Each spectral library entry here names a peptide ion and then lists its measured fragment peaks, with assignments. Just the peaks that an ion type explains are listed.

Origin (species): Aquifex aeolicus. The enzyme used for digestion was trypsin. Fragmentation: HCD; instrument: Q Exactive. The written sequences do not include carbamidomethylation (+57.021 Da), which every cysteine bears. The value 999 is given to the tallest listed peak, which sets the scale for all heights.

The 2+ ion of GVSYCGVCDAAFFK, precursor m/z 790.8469
157.097 -> 312 = b2, 226.118 -> 201 = b3-H2O, 244.129 -> 350 = b3,
294.181 -> 262 = y2, 317.128 -> 161 = CGV internal, 389.183 -> 138 = b4-H2O,
418.139 -> 116 = CDAA internal, 441.248 -> 309 = y3, 512.286 -> 151 = y4,
583.324 -> 175 = y5, 587.755 -> 190 = y10^2, 698.346 -> 133 = y6,
858.381 -> 621 = y7, 957.449 -> 166 = y8, 1014.472 -> 999 = y9,
1174.498 -> 564 = y10, 1337.572 -> 191 = y11, 1424.595 -> 164 = y12
P(correct): 99%

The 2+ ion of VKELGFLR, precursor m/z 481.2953
175.119 -> 78 = y1, 228.171 -> 92 = b2, 288.202 -> 38 = y2,
339.202 -> 28 = b3-H2O, 357.213 -> 67 = b3, 371.231 -> 31 = KEL internal,
423.247 -> 48 = y7-NH3^2, 431.762 -> 230 = y7^2, 472.291 -> 28 = precursor-H2O^2,
492.292 -> 186 = y4, 605.377 -> 300 = y5, 716.412 -> 68 = y6-H2O,
734.418 -> 999 = y6, 862.512 -> 82 = y7
P(correct): 99%